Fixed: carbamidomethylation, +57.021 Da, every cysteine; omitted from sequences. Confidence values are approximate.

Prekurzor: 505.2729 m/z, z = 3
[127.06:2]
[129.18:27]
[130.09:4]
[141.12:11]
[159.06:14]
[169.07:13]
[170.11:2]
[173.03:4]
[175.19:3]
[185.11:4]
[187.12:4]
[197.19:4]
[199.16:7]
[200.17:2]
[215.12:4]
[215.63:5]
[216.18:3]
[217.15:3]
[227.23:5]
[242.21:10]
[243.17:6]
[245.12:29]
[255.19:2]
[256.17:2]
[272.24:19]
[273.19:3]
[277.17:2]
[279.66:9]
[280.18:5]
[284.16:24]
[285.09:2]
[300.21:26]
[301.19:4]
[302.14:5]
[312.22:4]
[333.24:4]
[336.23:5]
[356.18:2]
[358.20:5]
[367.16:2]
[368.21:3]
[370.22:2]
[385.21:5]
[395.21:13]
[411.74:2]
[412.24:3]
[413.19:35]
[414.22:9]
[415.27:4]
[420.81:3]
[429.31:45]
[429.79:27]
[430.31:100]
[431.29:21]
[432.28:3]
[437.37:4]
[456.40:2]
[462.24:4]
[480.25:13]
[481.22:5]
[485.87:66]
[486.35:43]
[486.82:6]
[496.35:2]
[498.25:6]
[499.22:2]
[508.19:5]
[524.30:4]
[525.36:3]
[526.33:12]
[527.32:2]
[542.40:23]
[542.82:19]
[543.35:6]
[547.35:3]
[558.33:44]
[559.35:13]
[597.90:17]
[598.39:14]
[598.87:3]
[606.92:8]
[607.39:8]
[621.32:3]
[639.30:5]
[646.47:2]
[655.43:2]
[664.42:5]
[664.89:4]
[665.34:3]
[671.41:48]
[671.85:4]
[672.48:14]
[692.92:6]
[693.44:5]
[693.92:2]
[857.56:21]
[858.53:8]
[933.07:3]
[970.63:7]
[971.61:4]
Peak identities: y(1) = 175.19; y(3) = 333.24; y(4) = 430.31; y(5) = 558.33; y(5)++ = 279.66; y(6) = 671.41; y(6)++ = 336.23; y(7) = 857.56; y(7)++ = 429.31; y(8) = 970.63; y(8)++ = 485.87; y(9)++ = 542.40; y(10)++ = 606.92; y(11)++ = 664.42; y(12)++ = 692.92; b(2) = 187.12; b(3) = 302.14; y(4)-H2O = 412.24; y(10)-H2O++ = 597.90; b(2)-H2O = 169.07; b(3)-H2O = 284.16; b(5)-H2O = 526.33; y(4) isotope = 431.29; b(5)-H2O isotope = 527.32; y(5) isotope = 559.35; y(7) isotope = 858.53; y(8) isotope = 971.61
Top candidate: EGDEILWLKPTGR [very high, 99%]
Modifications: none; Elemental formula: C68H108N18O21; Mass error: +2.1 ppm; Share of listed intensity explained: 49%; Backbone bonds with an ion: 11 of 12; Protein: ferredoxin--NADP(+) reductase (Nmar_0253, A9A321); Precursor neutral mass: 1512.797 Da; Order not shown by the fragments: T11-G12

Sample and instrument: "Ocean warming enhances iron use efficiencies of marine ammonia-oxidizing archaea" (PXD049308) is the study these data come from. Origin (species): Nitrosopumilus maritimus SCM1. Proteins were digested with trypsin. The mass spectrometer was Orbitrap Fusion. Fragment tolerance: 0.5 m/z.